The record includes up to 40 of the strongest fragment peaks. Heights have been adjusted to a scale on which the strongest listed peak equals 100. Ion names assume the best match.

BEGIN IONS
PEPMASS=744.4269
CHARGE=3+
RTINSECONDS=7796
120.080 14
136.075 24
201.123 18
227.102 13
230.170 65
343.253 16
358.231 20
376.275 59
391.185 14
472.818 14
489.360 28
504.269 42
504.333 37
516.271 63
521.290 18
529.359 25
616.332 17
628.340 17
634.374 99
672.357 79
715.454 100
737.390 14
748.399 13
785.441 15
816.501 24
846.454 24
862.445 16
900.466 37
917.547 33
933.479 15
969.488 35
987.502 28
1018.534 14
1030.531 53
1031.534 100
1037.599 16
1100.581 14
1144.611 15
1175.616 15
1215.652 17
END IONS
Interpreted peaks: y1 +K(tmt) (376.275), y2 +L (489.360), y4 +PE (715.454), y4 2+ (358.231), y5 +T (816.501), y6 +T (917.547), b3 +(tmt)-YGA (521.290), b4 +L (634.374), b6 +PD (846.454), b8 +QG (1031.534), b9 +I (1144.611), b10 +A (1215.652), VT internal (201.123), PE internal (227.102), imm(Y) (136.075), cleaved tag (230.170)
First choice: (tmt)-YGALPDQGIAVTTPELK(tmt), 0.99
Monoisotopic mass: 2230.2615 Da | Explained intensity: 51% | Backbone bonds with an ion: 11 of 16 | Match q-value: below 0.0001 | Source protein: Immunoglobulin binding protein 1 (IGBP1, A0ABI7WS24) | Observed mass: 2230.259 Da | Order taken from the database: Y1-A3, P5-D6, Q7-G8, P14-E15

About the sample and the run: Sample source (organism): Felis catus. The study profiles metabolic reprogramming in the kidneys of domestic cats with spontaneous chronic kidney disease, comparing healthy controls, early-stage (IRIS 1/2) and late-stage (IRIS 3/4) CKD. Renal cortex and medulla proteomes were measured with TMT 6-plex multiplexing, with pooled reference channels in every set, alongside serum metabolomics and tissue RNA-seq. Recorded for this sample: material: kidney cortex. Digestion enzyme: trypsin. Instrument of acquisition: Orbitrap Fusion Lumos.